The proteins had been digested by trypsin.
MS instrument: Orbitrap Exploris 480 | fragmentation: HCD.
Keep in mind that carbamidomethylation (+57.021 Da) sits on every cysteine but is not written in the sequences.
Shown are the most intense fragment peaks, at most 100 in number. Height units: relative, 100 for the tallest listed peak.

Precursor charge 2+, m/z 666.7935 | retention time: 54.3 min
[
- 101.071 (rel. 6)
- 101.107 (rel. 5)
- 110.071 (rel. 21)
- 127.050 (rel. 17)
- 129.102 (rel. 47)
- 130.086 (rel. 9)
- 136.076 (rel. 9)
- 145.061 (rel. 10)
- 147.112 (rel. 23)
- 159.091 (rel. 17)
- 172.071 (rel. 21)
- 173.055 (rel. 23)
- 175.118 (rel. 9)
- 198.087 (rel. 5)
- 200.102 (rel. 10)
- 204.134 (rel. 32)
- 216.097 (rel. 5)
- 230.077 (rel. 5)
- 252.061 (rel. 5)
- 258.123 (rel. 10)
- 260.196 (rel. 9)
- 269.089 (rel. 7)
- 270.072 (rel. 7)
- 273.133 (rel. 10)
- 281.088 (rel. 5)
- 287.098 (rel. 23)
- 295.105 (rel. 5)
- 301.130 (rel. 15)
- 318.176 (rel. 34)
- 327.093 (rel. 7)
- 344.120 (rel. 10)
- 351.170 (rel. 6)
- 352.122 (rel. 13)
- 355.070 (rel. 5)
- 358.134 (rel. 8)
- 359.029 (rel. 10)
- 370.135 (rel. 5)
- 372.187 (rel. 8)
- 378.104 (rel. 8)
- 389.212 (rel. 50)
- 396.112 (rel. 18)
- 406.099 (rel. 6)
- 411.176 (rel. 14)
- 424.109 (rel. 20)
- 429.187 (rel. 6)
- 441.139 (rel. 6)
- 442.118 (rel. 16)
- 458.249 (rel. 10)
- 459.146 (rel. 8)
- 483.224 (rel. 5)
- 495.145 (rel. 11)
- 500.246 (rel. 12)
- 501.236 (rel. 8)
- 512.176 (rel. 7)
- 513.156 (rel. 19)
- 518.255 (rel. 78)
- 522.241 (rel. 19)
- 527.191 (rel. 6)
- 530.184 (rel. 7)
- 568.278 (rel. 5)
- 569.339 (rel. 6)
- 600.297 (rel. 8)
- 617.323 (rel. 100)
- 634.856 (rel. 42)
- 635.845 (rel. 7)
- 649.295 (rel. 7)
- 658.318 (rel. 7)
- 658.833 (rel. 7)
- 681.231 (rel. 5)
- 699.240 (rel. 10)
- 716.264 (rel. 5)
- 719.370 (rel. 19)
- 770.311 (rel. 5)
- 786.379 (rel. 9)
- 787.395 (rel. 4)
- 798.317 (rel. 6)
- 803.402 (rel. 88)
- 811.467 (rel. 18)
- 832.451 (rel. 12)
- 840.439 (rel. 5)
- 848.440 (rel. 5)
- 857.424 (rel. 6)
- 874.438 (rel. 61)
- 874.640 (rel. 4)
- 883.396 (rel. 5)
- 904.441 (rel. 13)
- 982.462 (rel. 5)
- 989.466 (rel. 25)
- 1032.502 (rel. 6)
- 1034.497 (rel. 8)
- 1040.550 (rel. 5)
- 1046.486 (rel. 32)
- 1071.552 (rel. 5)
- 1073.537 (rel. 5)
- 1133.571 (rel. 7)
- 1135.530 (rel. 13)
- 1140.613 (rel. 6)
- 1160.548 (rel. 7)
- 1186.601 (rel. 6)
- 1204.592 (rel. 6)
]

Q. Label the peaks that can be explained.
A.
- y1 +K, 147.11
- y2 +G, 204.13
- y3 +N, 318.18
- y4 +A, 389.21
- y5 +E, 518.26
- y6 +V, 617.32
- y7 +W, 803.40
- y8 +A, 874.44
- y9 +D, 989.47
- y10 +G, 1046.49
- b2 +GD, 173.06
- b3 +N, 287.10
- b4 +G, 344.12
- b5 +D, 459.15
- b6 +A, 530.18
- b7 +W, 716.26
- y1-H2O, 129.10
- y1-NH3, 130.09
- y4-NH3, 372.19
- y5-H2O, 500.25
- y6-NH3, 600.30
- y7-NH3, 786.38
- b3-H2O, 269.09
- b3-NH3, 270.07
- b4-NH3, 327.09
- b5-H2O, 441.14
- b5-NH3, 442.12
- b6-H2O, 512.18
- b6-NH3, 513.16
- b7-NH3, 699.24
- a2, 145.06
- int. NG, 172.07
- int. DN, 230.08
- int. AW, 258.12
- int. NGDA, 358.13
- K immonium, 101.11
- W immonium, 159.09

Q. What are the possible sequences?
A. GDNGDAWVEANGK (99%)
Likely co-fragmented peptide: KAGAQLLEPMM[+15.9949]K, charge 2, m/z 666.85; its peaks: y4 522.24, b6 569.34, b8 811.47, y10 1133.57, b11 1186.60